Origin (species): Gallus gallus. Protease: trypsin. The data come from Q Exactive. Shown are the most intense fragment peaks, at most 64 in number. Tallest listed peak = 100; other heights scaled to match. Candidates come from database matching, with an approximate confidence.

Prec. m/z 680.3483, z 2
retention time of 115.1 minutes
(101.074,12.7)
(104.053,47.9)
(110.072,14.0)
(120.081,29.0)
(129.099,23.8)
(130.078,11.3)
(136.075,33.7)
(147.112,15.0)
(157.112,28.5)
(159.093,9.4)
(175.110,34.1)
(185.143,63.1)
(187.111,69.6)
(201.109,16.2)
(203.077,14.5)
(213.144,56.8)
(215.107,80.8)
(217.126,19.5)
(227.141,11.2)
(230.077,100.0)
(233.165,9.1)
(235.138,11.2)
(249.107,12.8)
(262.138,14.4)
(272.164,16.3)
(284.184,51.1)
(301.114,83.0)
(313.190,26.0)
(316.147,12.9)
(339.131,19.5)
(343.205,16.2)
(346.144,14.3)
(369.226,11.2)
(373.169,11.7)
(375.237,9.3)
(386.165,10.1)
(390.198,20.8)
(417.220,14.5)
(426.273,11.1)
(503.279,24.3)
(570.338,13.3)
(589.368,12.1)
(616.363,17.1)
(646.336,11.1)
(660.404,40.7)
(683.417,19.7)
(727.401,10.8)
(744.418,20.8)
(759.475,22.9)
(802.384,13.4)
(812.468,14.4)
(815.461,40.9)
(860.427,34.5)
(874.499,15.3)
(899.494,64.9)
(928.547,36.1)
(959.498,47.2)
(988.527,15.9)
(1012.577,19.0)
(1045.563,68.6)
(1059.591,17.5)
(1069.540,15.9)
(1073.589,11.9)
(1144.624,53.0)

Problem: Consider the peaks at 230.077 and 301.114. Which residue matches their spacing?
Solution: The peaks are 71.037 apart, matching alanine (A) with residue mass 71.037.

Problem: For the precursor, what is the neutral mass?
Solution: With 1.00728 as the proton mass, (m/z − 1.00728) × 2 = 1358.682 Da.

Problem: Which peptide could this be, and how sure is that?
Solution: DNAMLAQLIQDK - very high, 99%

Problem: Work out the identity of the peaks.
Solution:
m/z 104.053: imm(M)
m/z 147.112: y1+
m/z 230.077: b2+
m/z 262.138: y2+
m/z 301.114: b3+
m/z 373.169: y3-NH3+
m/z 390.198: y3+
m/z 426.273: int. LAQL
m/z 503.279: y4+
m/z 616.363: y5+
m/z 727.401: y6-NH3+
m/z 744.418: y6+
m/z 815.461: y7+
m/z 928.547: y8+
m/z 1059.591: y9+